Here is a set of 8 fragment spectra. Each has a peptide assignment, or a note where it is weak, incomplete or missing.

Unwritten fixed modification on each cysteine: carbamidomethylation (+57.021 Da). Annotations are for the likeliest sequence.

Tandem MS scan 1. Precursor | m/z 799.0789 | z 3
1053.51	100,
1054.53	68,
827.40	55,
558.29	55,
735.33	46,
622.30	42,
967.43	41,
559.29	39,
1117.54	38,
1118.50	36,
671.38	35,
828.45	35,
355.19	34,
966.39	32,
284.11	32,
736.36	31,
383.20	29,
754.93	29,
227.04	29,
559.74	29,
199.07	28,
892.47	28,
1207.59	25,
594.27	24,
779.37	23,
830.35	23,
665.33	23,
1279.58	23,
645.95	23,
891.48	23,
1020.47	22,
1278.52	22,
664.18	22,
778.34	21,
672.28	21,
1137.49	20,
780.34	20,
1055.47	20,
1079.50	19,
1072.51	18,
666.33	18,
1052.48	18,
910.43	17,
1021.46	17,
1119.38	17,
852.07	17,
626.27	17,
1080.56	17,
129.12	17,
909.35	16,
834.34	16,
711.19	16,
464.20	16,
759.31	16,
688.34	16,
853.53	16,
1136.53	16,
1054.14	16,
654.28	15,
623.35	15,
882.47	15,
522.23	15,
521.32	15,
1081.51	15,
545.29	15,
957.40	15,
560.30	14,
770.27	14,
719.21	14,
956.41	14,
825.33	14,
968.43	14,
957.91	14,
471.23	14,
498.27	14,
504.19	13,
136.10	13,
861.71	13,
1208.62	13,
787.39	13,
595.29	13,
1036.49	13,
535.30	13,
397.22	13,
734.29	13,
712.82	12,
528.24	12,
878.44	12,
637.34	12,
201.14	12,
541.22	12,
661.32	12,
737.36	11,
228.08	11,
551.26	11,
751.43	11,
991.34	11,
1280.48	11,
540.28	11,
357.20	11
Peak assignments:
- y4+, 464.20
- y5+ +A, 535.30
- y6+ +S, 622.30
- y7+ +I, 735.33
- y8+ +V, 834.34
- y9+ +G, 891.48
- y10+ +E, 1020.47
- y11+ +P, 1117.54
- b2+ +AG, 129.12
- b6+, 594.27
- b7+ +A, 665.33
- b8+ +L, 778.34
- b9+ +M, 909.35
- b11+ +GI, 1079.50
- b11++, 540.28
- b12+ +G, 1136.53
- b13+ +A, 1207.59
- b15++ +AP, 688.34
- a7+, 637.34
- b10+ or b21++, 966.39
- y6+ iso1, 623.35
- y10+ iso1, 1021.46
- b13+ iso1, 1208.62
Likeliest peptide: AGTNIHALMGIGAAPEGVISAAAM(ox)R
Match probability: 99%
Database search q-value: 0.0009 | From protein: D-fructose 1,6-bisphosphatase class 2/sedoheptulose 1,7-bisphosphatase (Tery_0948, Q117I5) | Organism: Trichodesmium erythraeum

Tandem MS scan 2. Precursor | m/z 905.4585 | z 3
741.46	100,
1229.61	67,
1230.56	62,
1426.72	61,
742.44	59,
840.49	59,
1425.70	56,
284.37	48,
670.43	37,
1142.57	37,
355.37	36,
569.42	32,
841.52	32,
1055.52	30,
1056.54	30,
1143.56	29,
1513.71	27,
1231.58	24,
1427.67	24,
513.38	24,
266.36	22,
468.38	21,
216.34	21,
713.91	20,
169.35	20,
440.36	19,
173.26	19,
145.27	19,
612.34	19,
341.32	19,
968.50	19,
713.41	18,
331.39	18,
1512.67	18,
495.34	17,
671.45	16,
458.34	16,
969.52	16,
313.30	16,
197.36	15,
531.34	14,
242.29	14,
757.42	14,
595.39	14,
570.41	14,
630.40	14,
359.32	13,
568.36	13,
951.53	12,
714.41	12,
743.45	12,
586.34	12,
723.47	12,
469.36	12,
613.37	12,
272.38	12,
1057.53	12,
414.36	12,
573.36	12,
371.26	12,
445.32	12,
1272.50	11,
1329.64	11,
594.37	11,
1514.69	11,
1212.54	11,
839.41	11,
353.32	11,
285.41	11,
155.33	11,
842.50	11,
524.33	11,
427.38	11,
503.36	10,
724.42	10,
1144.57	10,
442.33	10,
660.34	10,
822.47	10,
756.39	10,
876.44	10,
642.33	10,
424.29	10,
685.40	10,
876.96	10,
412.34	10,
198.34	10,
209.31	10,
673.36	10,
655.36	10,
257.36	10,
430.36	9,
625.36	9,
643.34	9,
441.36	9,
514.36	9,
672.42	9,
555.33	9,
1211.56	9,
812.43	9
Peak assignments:
- y2+ +HK, 284.37
- y3+ +A, 355.37
- y4+ +I, 468.38
- y5+ +T, 569.42
- y6+ +T, 670.43
- y7+ +A, 741.46
- y8+ +V, 840.49
- y9+ +Q, 968.50
- y10+ +S, 1055.52
- y11+ +S, 1142.57
- y12+ +S, 1229.61
- y14+ +PV, 1425.70
- y14++, 713.41
- y15+ +S, 1512.67
- b2+ +AT, 173.26
- b6+, 531.34
- b7+ +V, 630.40
- y8-H2O+, 822.47
- y9-NH3+, 951.53
- b7-H2O+, 612.34
- y5+ iso1, 570.41
- y6+ iso1, 671.45
- y7+ iso1, 742.44
- y8+ iso1, 841.52
- y11+ iso1, 1143.56
- y12+ iso1, 1230.56
- y14+ iso1, 1426.72
Likeliest peptide: ATSN(deam)GVVNTTQQSPVSSSQVATTIAHK
Match probability: 98%
From protein: Carboxysome assembly protein CcmM (Tery_3849, Q10XY3) | Organism: Trichodesmium erythraeum

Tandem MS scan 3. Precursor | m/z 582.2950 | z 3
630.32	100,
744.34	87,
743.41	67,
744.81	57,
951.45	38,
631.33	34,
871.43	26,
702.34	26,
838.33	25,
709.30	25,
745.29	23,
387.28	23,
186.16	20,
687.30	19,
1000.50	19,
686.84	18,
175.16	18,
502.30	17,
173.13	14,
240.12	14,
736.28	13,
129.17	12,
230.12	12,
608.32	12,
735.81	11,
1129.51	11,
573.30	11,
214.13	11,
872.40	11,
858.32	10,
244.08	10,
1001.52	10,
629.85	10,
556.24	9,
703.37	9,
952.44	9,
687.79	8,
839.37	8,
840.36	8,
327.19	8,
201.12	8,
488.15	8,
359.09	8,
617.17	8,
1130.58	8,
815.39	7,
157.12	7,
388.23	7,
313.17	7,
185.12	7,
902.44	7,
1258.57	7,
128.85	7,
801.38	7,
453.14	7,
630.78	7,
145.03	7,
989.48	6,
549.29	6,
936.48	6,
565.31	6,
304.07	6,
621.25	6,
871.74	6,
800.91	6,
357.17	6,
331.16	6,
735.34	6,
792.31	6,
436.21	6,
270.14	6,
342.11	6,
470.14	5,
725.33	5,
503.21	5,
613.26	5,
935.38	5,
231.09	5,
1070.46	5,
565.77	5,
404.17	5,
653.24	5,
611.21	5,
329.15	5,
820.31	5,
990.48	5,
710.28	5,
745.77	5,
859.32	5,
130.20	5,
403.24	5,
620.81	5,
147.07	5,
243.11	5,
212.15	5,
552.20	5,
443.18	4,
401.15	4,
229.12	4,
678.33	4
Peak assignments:
- y1+ +R, 175.16
- y3+ +IV, 387.28
- y4+ +D, 502.30
- y5+ +A, 573.30
- y6+ +G, 630.32
- y7+ +I, 743.41
- y8+ +K, 871.43
- y8++, 436.21
- y9+ +E, 1000.50
- y10+ +E, 1129.51
- y10++, 565.31
- y11+ +E, 1258.57
- y11++, 629.85
- y12++ +N(deam), 687.30
- y13++ +N, 744.34
- y14++ +L, 800.91
- b2+ +GS, 145.03
- b5++ +LNN(deam), 244.08
- b14++, 736.28
- y1-H2O+, 157.12
- b3-H2O+, 240.12
- b5-NH3+, 470.14
- a3+, 230.12
- y5-NH3+ or y10-H2O++, 556.24
- y3+ iso1, 388.23
- y4+ iso1, 503.21
- y9+ iso1, 1001.52
- y10+ iso1, 1130.58
Likeliest peptide: GSLNN(deam)EEEKIGADIVR
Match probability: 60%
Also possible: GSLN(deam)NEEEKIGADIVR 40%
From protein: Chaperonin GroEL 1 (groEL1, Q119S1) | Organism: Trichodesmium erythraeum

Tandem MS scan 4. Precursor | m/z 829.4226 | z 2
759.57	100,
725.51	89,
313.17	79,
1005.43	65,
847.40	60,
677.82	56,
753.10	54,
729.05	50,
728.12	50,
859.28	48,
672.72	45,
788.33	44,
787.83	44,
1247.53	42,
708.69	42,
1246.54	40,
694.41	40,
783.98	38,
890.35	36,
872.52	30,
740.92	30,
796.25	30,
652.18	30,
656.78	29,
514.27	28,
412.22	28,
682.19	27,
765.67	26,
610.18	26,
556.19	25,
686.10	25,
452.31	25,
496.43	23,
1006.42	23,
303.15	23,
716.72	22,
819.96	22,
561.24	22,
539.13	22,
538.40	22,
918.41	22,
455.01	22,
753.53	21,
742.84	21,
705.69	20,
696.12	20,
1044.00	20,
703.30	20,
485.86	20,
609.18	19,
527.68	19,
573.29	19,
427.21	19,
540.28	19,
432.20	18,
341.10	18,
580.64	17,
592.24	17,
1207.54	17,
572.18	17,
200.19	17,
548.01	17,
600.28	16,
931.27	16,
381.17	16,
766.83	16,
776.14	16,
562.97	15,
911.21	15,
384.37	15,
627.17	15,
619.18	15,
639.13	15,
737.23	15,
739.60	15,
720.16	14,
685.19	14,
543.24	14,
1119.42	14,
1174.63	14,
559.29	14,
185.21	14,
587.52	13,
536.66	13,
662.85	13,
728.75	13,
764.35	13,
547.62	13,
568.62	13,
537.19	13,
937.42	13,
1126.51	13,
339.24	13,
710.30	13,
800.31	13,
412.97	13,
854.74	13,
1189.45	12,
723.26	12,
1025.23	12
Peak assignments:
- y3+ +VGK, 303.15
- y4+ +E, 432.20
- y5+ +E, 561.24
- y8+ +GND, 847.40
- y9+ +A, 918.41
- y10+ +S, 1005.43
- y12+ +AI, 1189.45
- y13+ +G, 1246.54
- b2+ +IA, 185.21
- b3+ +Q, 313.17
- b4+ +V, 412.22
- b6+ +GA, 540.28
- y5-H2O+, 543.24
- b5-NH3+, 452.31
- y10+ iso1, 1006.42
Likeliest peptide: IAQVGAISAGNDEEVGK
Match probability: 99%
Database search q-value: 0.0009 | From protein: Chaperonin GroEL 2 (groEL2, Q10WQ4) | Organism: Trichodesmium erythraeum

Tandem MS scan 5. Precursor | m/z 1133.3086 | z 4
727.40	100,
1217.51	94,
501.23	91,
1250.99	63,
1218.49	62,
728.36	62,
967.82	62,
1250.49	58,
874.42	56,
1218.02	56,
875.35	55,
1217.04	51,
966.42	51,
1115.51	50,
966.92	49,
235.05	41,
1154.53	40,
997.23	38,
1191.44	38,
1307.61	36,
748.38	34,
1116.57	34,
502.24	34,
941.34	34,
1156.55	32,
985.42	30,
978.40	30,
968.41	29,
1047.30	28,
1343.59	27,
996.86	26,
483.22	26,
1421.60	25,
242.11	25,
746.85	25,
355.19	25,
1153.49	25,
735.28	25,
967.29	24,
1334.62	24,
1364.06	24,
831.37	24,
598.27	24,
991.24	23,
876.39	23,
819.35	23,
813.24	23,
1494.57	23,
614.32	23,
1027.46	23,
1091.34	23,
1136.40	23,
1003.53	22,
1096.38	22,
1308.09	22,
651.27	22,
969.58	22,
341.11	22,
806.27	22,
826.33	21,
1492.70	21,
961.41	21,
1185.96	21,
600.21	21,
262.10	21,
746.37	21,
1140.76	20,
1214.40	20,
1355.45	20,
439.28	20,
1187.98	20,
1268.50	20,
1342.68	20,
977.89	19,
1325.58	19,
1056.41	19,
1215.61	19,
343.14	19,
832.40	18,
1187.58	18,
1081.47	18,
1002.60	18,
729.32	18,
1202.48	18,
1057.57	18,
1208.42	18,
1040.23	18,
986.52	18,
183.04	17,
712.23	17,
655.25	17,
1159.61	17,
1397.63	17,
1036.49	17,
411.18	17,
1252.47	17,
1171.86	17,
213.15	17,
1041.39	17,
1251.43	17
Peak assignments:
- y4+, 501.23
- y6+ +PE, 727.40
- y7+ +F, 874.42
- y8+ +Q, 1002.60
- y9+ +L, 1115.51
- y11+ +QV, 1342.68
- b7+, 831.37
- b10+ +PLI, 1154.53
- b13++ +KPD, 748.38
- b20++, 1185.96
- b21++ +E, 1250.99
- b22++ +L, 1307.61
- y4-H2O+, 483.22
- y8-NH3+, 985.42
- y4+ iso1, 502.24
- y8-NH3+ iso1, 986.52
- y9+ iso1, 1116.57
Likeliest peptide: ESSLEERPLIKPDPEEEDNYELLNM(ox)SIQVLQFPEPQEK via the M+1 peak
Match probability: 80%
Also possible: ESSLEERPLIKPDPEEEDN(deam)YELLNM(ox)SIQVLQFPEPQEK 5%
From protein: Uncharacterized protein (Tery_3870, Q10XW5) | Organism: Trichodesmium erythraeum

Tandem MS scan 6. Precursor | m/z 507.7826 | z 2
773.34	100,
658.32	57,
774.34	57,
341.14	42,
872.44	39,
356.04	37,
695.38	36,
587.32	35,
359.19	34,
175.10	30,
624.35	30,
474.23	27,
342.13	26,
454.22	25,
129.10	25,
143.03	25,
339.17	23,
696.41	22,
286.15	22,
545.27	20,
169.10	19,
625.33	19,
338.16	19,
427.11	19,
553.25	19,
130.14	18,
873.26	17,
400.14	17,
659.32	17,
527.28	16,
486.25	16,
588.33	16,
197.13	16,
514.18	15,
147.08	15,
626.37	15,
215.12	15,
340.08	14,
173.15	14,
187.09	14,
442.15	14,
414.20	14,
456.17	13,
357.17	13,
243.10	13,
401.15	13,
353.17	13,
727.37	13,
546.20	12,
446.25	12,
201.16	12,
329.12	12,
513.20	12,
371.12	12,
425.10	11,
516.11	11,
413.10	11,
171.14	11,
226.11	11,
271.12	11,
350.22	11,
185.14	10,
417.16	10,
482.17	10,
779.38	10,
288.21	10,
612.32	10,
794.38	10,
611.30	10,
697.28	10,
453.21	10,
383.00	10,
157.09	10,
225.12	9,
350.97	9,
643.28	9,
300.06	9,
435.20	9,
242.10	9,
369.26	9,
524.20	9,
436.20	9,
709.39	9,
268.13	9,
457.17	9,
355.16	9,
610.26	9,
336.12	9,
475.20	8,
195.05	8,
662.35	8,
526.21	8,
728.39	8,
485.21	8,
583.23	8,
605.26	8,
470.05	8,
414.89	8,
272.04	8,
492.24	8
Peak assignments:
- y1+ +R, 175.10
- y2+ +L, 288.21
- y3+ +A, 359.19
- y4+ +D, 474.23
- y5+ +L, 587.32
- y6+ +A, 658.32
- y7+ +N(deam), 773.34
- y8+ +V, 872.44
- b2+ +AA, 143.03
- b3+ +V, 242.10
- b4+ +N(deam), 357.17
- b8+, 727.37
- y1-H2O+, 157.09
- y2-NH3+, 271.12
- y3-H2O+, 341.14
- y4-H2O+, 456.17
- b4-H2O+, 339.17
- b6-NH3+, 524.20
- a4+, 329.12
- y4+ iso1, 475.20
- y5+ iso1, 588.33
- y6+ iso1, 659.32
- y7+ iso1, 774.34
- y8+ iso1, 873.26
Likeliest peptide: AAVN(deam)ALDALR
Match probability: 99%
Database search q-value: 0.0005 | From protein: Small ribosomal subunit protein uS5 (rpsE, Q110C3) | Organism: Trichodesmium erythraeum

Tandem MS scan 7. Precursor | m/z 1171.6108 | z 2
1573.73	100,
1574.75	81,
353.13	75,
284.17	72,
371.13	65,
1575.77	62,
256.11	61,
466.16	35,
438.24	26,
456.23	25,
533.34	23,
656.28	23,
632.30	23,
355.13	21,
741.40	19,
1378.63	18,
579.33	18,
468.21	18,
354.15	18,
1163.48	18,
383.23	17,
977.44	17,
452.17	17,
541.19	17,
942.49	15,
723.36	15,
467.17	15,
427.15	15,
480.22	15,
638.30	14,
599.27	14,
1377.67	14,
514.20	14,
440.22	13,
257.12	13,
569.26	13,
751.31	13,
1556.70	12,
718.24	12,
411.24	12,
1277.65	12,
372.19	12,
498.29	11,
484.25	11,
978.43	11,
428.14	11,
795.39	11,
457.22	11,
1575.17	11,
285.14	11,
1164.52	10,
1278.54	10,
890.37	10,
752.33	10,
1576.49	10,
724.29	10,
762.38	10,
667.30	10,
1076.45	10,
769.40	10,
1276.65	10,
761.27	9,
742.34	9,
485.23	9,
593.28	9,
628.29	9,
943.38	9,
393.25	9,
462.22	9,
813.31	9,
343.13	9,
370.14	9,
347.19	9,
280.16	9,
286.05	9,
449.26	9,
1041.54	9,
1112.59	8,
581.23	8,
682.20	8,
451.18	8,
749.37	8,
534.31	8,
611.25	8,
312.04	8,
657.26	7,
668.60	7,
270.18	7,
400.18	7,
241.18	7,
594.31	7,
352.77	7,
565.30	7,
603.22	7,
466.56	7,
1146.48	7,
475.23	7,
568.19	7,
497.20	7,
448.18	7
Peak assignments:
- y3+ +SIK, 347.19
- y4+ +D, 462.22
- y5+ +A, 533.34
- y6+ +V, 632.30
- y7+ +E, 761.27
- y8+ +E, 890.37
- y9+ +S, 977.44
- y10+ +V, 1076.45
- y11+ +S, 1163.48
- y12+ +L, 1276.65
- y13+ +T, 1377.67
- y15+ +PV, 1573.73
- b4+, 383.23
- b5+ +W, 569.26
- b6+ +S, 656.28
- b7+ +I, 769.40
- y11-NH3+, 1146.48
- b6-H2O+, 638.30
- b7-H2O+, 751.31
- a4+, 355.13
- a5+, 541.19
- a6+, 628.29
- a7+, 741.40
- y5+ iso1, 534.31
- b6+ iso1, 657.26
- y9+ iso1, 978.43
- y11+ iso1, 1164.52
- y15+ iso1, 1574.75
Likeliest peptide: N(deam)GLPWSIPVTLSVSEEVADSIK
Match probability: 95%
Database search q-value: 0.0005 | From protein: Sulfate adenylyltransferase (sat, Q111K4) | Organism: Trichodesmium erythraeum

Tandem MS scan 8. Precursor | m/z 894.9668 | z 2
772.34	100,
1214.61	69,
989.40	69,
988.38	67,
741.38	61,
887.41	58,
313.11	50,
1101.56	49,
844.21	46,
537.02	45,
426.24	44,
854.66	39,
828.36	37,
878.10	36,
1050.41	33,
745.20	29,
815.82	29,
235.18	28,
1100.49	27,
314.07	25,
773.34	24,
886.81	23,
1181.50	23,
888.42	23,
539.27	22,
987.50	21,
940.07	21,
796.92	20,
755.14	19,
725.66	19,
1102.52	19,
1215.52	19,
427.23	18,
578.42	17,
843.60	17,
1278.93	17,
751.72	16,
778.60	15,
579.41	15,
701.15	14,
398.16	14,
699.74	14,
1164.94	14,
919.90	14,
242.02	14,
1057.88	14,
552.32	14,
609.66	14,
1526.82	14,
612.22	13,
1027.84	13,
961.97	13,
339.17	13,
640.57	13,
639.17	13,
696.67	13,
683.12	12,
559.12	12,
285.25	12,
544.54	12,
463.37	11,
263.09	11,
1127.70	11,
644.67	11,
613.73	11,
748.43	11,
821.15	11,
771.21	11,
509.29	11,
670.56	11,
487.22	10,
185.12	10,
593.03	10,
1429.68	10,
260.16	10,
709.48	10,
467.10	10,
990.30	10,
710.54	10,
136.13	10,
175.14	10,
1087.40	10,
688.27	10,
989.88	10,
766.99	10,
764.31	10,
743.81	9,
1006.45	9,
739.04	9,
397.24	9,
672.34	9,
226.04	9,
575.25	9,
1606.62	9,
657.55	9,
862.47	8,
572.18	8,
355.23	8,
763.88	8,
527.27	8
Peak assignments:
- y1+ +R, 175.14
- y6+, 772.34
- y7+ +N(deam), 887.41
- y8+ +T, 988.38
- y9+ +I, 1101.56
- y10+ +I, 1214.61
- y13+ +SGA, 1429.68
- y14+ +P, 1526.82
- y14++, 763.88
- b2+ +YV, 263.09
- b6+, 575.25
- b7+ +I, 688.27
- a2+, 235.18
- y6+ iso1, 773.34
- y7+ iso1, 888.42
- y9+ iso1, 1102.52
- y10+ iso1, 1215.52
Likeliest peptide: YVPSGAIITN(deam)QQQVNR
Match probability: 90%
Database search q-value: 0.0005 | From protein: Carboxysome assembly protein CcmM (Tery_3849, Q10XY3) | Organism: Trichodesmium erythraeum

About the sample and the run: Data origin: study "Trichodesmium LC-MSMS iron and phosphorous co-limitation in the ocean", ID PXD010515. organism=Trichodesmium erythraeum IMS101. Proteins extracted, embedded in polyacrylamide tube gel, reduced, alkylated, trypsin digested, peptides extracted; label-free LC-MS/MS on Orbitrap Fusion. Recorded for this sample: strain: IMS101. Proteins were subjected to digestion with trypsin. Acquisition instrument: Orbitrap Fusion. Fragments were measured at unit resolution, so match them within 0.5 m/z.